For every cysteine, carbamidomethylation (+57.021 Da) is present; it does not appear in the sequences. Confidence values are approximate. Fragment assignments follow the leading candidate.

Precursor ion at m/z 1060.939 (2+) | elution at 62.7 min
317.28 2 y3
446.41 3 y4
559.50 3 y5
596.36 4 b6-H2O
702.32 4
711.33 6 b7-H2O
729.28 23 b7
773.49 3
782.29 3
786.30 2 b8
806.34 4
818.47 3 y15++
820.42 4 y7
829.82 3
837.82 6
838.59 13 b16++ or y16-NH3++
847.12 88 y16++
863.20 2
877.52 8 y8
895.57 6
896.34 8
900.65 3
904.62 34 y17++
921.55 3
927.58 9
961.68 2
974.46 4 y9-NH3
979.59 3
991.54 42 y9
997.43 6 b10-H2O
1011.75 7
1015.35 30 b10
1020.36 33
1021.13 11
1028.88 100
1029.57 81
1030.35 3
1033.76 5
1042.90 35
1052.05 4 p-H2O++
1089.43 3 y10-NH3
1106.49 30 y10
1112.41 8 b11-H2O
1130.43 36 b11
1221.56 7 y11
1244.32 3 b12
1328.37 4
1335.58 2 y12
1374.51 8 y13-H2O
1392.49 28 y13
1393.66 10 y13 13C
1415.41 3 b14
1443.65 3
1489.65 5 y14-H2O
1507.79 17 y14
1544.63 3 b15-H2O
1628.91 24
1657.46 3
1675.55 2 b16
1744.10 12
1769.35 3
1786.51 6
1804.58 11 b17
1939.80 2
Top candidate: [Gln->pyro-Glu]-QSDDGKDGNDDNGNM[Oxidation]LEGLK
ID confidence: very high
Modified residues: cyclisation to pyroglutamate on the N-terminus and oxidation on M15
Theoretical neutral mass: 2119.8600 Da
Share of listed intensity explained: 54%
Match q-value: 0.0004
Measured neutral mass: 2119.863 Da

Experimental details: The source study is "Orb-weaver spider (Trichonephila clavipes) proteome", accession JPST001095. The biological material was derived from Trichonephila clavipes. Recorded for this sample: material: dragline silk. The protein sample was treated with trypsin for digestion. Run on LTQ Orbitrap. Expect fragment mass errors of up to 0.5 m/z.